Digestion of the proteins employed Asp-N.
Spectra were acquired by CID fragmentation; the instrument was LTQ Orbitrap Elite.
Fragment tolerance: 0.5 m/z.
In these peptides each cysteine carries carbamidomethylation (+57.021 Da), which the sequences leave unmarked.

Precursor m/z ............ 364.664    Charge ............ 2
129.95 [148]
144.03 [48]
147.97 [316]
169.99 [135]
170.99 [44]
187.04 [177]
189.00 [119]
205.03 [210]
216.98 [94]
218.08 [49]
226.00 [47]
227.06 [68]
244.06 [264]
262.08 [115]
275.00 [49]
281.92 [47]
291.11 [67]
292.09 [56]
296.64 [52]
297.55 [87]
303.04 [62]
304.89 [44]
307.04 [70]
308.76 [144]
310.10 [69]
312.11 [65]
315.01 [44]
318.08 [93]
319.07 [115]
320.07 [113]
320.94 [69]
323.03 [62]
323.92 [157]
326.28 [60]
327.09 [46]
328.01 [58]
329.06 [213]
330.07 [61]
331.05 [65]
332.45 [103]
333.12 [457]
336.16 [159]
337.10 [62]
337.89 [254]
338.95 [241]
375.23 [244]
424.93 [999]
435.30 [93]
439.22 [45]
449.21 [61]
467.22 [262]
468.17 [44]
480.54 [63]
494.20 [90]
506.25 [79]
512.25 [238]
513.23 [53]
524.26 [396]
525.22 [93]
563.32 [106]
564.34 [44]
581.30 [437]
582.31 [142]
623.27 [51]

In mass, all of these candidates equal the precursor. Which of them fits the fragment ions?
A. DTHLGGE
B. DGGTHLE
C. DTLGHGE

A

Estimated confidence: very strong
What each peak is: 147.97 [y1], 187.04 [y2-H2O], 189.00 [a2], 205.03 [y2], 216.98 [b2], 244.06 [y3-H2O], 262.08 [y3], 336.16 [b3-H2O], 375.23 [y4], 439.22 [a4], 449.21 [b4-H2O], 467.22 [b4], 468.17 [b4 isotope], 494.20 [y5-H2O], 506.25 [b5-H2O], 512.25 [y5], 513.23 [y5 isotope], 524.26 [b5], 525.22 [b5 isotope], 563.32 [b6-H2O], 564.34 [b6-H2O isotope], 581.30 [b6], 582.31 [b6 isotope]